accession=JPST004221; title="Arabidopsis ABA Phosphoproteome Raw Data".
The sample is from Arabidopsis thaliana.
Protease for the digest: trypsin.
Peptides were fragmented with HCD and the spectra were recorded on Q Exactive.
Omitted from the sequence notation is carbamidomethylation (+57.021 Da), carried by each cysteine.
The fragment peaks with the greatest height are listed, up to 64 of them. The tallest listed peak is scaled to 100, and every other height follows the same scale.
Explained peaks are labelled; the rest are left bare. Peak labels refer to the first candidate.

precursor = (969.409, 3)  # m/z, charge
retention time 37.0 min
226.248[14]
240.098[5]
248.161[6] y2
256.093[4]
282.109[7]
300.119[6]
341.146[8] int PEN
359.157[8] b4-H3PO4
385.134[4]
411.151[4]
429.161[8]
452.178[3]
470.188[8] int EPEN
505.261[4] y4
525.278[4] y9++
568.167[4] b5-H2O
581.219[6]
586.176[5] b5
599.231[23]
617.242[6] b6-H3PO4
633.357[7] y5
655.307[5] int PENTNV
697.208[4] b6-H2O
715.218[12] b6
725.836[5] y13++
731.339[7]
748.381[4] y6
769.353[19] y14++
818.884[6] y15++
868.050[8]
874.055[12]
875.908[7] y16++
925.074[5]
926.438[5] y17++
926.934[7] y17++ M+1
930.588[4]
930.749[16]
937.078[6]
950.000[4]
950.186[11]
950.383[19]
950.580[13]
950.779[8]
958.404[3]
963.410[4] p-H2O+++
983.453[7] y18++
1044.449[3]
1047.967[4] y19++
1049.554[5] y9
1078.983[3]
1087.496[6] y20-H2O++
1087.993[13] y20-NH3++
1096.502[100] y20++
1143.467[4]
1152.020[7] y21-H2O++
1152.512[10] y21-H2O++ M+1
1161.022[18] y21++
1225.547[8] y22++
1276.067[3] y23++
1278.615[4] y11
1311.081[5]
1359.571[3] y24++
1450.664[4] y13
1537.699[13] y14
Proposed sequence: TSS[Phospho]TEEPENTNVSGDNDSTLDKQETK
Confidence in the match: tentative, 55%
Close rivals: TS[Phospho]STEEPENTNVSGDNDSTLDKQETK (doubtful, 30%); T[Phospho]SSTEEPENTNVSGDNDSTLDKQETK (doubtful, 15%)
The fragments leave the site open.